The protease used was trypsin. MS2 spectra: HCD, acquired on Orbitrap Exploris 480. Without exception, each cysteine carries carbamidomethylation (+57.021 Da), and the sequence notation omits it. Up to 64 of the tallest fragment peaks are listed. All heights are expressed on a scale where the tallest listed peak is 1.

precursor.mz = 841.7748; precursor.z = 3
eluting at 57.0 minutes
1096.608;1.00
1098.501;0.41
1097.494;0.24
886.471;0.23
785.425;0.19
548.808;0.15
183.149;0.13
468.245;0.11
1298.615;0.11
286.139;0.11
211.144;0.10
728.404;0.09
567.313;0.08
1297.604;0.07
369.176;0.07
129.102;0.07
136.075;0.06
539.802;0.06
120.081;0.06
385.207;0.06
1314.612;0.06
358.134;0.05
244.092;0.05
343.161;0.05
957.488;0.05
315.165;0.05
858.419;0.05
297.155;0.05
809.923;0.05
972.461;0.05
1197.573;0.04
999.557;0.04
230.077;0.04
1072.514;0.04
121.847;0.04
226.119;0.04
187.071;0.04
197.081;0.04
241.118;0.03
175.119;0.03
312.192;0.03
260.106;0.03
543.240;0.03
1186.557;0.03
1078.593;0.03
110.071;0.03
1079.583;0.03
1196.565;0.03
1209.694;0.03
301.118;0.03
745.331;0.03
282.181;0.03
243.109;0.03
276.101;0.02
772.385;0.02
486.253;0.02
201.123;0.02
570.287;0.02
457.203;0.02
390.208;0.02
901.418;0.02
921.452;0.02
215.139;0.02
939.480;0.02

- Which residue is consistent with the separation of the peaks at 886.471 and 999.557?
  Delta = 113.086; match: leucine or isoleucine (L/I) (residue mass 113.084).

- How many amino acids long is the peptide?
  25 residues in total.

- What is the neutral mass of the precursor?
  Subtract 1.00728 from the m/z and multiply the result by 3: 2522.303 Da.

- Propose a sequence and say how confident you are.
  ADGVAETTLVDNQIPLTGPNSVVGR
Probability correct: 99%

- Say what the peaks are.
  {"175.119": "y1", "183.149": "internal IP-CO", "187.071": "b2", "211.144": "internal IP", "215.139": "internal TL", "230.077": "internal DN", "243.109": "internal NQ", "244.092": "b3", "312.192": "internal PLT", "315.165": "a4", "343.161": "b4", "358.134": "internal DNQ", "457.203": "internal VDNQ", "539.802": "y11-H2O 2+", "543.240": "b6", "548.808": "y11 2+", "728.404": "y7", "745.331": "b8", "785.425": "y8", "858.419": "b9", "886.471": "y9", "939.480": "b10-H2O", "957.488": "b10", "999.557": "y10", "1072.514": "b11", "1078.593": "y11-H2O", "1079.583": "y11-NH3", "1096.608": "y11", "1186.557": "b12", "1209.694": "y12", "1314.612": "b13"}

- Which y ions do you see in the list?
  y1, y7, y8, y9, y10, y11 and y12.

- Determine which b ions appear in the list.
  b2, b3, b4, b6, b8, b9, b10, b11, b12 and b13.